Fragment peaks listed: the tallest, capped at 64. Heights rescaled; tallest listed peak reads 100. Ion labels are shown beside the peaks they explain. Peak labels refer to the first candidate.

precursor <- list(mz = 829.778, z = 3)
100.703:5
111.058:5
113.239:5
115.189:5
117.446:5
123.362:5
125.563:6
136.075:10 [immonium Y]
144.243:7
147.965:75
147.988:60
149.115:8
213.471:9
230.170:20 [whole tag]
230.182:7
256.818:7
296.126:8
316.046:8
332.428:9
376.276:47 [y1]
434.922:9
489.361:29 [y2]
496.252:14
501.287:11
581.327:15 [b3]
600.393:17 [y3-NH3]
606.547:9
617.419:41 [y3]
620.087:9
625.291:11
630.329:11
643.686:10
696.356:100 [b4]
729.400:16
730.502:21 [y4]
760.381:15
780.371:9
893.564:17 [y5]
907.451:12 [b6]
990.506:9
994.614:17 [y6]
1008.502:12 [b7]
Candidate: (+229.16)-GFFDPNTEENLTYLQLK(+229.16)
Confidence in the match: secure
Modifications: a TMT 6/10/11-plex tag on the N-terminus and a TMT 6/10/11-plex tag on K17 | Elemental formula: C109[13C]8H177N23[15N]2O34 | Explained intensity: 49% | Cleavages seen: 10 of 16 | Neutral mass: 2486.312 Da | Stretches of unproven order: G1-F3, P5-N6, E8-L11

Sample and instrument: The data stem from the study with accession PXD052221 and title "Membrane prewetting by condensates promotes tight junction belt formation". Species of origin: Canis lupus familiaris. The sample: strain: MDCK-II. Protein digestion was performed with trypsin. Acquired on Orbitrap Fusion Lumos.